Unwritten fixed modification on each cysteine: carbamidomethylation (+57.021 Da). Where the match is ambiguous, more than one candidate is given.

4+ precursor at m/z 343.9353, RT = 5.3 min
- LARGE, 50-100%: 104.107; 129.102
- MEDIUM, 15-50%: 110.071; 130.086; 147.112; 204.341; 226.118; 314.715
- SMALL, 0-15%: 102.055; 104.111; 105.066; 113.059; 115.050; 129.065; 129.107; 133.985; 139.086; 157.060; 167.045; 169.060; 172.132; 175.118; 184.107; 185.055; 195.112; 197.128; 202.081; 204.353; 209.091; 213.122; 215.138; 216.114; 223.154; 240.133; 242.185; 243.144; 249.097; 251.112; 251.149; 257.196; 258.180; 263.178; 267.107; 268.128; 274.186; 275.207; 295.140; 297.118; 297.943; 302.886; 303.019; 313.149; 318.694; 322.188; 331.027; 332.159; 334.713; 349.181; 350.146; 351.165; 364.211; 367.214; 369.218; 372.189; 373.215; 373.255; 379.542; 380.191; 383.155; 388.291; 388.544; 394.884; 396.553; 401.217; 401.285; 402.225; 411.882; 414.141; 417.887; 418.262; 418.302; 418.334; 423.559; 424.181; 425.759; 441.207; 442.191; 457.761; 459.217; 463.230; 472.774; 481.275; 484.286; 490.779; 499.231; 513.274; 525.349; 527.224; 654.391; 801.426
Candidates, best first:
1. SNKEIM[Oxidation]EHIKK [0.99]
Monoisotopic mass: 1371.7180 Da | Mass error: -4.3 ppm | Share of listed intensity explained: 40% | Cleavages seen: 8 of 10 | From protein: Small ribosomal subunit protein mS25 (Mrps25, Q9D125) | Position in protein: 94-104 | Species: Mus musculus
Peak identities:
147.112	y1
275.207	y2
388.291	y3
525.349	y4
263.178	y4(2+)
654.391	y5
801.426	y6
401.217	y6(2+)
457.761	y7(2+)
202.081	b2
459.217	b4
129.102	y1-18
130.086	y1-17
257.196	y2-18
258.180	y2-17
318.694	y5-18(2+)
369.218	y6-64(2+)
425.759	y7-64(2+)
513.274	y8-18(2+)
185.055	b2-17
313.149	b3-17
441.207	b4-18
442.191	b4-17
351.165	b6-18(2+)
372.189	internal-NKE
380.191	internal-EHI
414.141	internal-M[Oxidation]EH
527.224	internal-IM[Oxidation]EH
102.055	immonium E
110.071	immonium H

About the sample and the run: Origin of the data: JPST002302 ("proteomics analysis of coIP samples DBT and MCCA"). The sample derives from Mus musculus. Sample details: genotype: wild type; treatment: anti-DBT antibody pull-down. The enzyme used for digestion was trypsin. MS instrument: Q Exactive | fragmentation: HCD.